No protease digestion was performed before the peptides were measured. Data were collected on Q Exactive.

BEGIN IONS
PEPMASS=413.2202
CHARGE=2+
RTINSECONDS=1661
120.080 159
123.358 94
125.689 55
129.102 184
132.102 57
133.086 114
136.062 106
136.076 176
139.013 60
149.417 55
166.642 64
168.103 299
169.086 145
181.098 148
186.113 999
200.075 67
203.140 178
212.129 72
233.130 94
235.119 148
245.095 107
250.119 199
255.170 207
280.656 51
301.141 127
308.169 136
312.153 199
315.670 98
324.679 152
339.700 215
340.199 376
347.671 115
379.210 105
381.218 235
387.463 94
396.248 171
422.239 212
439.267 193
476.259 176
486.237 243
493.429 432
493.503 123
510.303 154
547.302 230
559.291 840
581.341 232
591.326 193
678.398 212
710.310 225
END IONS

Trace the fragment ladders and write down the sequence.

Given a precursor m/z of 413.2202 and a charge of 2+, the neutral mass equals 824.426 Da.

y ions: C-terminus first, starting mass water plus a proton (19.018):
y1 132.102: +113.084 = L/I
y2 203.140: +71.038 = A
y3 340.199: +137.059 = H
y4 439.267: +99.068 = V
y5 510.303: +71.036 = A
y6 581.341: +71.038 = A
y7 678.398: +97.057 = P
Mass difference, last y ion to MH+: 147.04 = M(+15.99)

With a proton (1.007) as the starting point, the b ladder from the N-terminus reads:
b2 245.095: +244.088 = a gap (could be D + E, or M(+15.99) + P, in either order)
b(n) 486.237: +241.142 = a gap (could be L/I + Q, in either order)
Subtract the last b ion from the whole peptide (MH+, less water): 321.19 = residues not identified by this step

It matches M[Oxidation]PAAVHAL, which is 824.421 Da by calculation. Telling L from I takes more than these masses.

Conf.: 0.99
Fragment matches: 340.199: y3, 486.237: b5, 381.218: p-CH4SO 2+, 581.341: y6, 547.302: PAAVHA internal, 339.700: y7 2+, 678.398: y7, 422.239: b5-CH4SO, 312.153: b6 2+, 439.267: y4, 203.140: y2, 476.259: PAAVH internal, 510.303: y5, 181.098: b2-CH4SO, 308.169: AVH internal, 347.671: b7 2+, 245.095: b2, 379.210: AAVH internal, 132.102: y1